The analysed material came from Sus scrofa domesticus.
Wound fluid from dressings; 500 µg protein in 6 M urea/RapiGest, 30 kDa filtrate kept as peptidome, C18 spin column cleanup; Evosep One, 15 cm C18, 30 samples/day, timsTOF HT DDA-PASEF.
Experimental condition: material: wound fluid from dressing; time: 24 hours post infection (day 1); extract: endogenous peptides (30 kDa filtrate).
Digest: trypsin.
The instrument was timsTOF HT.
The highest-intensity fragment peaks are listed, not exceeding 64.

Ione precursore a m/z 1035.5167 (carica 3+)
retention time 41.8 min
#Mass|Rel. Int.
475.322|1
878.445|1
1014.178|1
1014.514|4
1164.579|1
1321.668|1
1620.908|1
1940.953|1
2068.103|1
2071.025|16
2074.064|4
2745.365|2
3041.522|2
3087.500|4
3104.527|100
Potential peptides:
#1 [Acetyl]-AM[Oxidation]VSEFLKQAWFIDNEEQEYIKTVK (uncertain)
Neutral mass: 3103.528 Da
Assignments: 475.322 [y4], 878.445 [y14^2], 2745.365 [y22], 1014.178 [prec-CH4SO^3], 3104.527 [prec], 1014.514 [prec-CH4SO^3 M+1]